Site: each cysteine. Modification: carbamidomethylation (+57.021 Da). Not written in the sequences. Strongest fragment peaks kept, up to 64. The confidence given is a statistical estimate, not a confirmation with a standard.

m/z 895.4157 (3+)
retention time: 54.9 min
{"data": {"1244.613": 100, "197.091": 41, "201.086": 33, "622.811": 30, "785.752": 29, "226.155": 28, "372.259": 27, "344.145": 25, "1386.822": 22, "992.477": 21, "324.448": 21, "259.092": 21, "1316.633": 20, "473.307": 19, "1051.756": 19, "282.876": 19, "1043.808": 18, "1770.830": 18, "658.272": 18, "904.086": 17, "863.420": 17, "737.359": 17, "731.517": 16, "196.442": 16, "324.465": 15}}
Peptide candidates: {"[Acetyl]-TAEEQTSEGQHSIPMEGEDITPKK": 0.60, "another sequence or form": 0.40}
Neutral mass: 2683.225 Da
Peak annotations: 197.091 b2-H2O+, 344.145 b3+, 372.259 y3+, 473.307 y4+, 622.811 y11++, 1244.613 y11+

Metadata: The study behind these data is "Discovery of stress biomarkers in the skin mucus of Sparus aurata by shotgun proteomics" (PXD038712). The sample was prepared from Sparus aurata. Sample details: material: skin mucus; treatment: hypoxia. The proteins had been digested by trypsin. Which instrument? Q Exactive.